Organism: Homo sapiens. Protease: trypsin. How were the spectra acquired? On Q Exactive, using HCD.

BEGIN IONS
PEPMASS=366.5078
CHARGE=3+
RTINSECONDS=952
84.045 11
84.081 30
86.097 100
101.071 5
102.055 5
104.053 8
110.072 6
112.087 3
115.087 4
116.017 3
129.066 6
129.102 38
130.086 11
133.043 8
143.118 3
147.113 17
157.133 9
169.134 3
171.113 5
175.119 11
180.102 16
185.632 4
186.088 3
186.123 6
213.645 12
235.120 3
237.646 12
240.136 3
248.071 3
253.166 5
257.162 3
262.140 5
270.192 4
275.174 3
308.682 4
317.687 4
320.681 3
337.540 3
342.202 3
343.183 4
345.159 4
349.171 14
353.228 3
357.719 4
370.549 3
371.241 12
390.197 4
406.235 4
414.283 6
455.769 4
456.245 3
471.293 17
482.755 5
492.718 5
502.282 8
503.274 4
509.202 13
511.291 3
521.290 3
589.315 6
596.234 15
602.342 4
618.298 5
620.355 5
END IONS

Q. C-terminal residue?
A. It is lysine (K).

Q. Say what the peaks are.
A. 147.11 y1 +K | 262.14 y2 +D | 349.17 y3 +S | 509.20 y4 +C(+57.02) | 596.23 y5 +S | 492.72 y8 2+ +RTM | 270.19 b2 +LR | 371.24 b3 +T | 186.12 b3 2+ | 502.28 b4 +M | 589.32 b5 +S | 129.10 y1-H2O | 130.09 y1-NH3 | 253.17 b2-NH3 | 353.23 b3-H2O | 248.07 SC(+57.02) internal | 84.08 immonium K-NH3 | 86.10 immonium L/I | 104.05 immonium M | 112.09 immonium R-NH3 | 133.04 immonium C(cam)

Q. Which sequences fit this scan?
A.
* LRTMSC(+57.02)SDK (0.99)

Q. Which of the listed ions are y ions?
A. y1, y2, y3, y4, y5 and y8.

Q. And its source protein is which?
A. Double-stranded RNA-specific adenosine deaminase (ADAR, P55265), residues 1031 to 1039.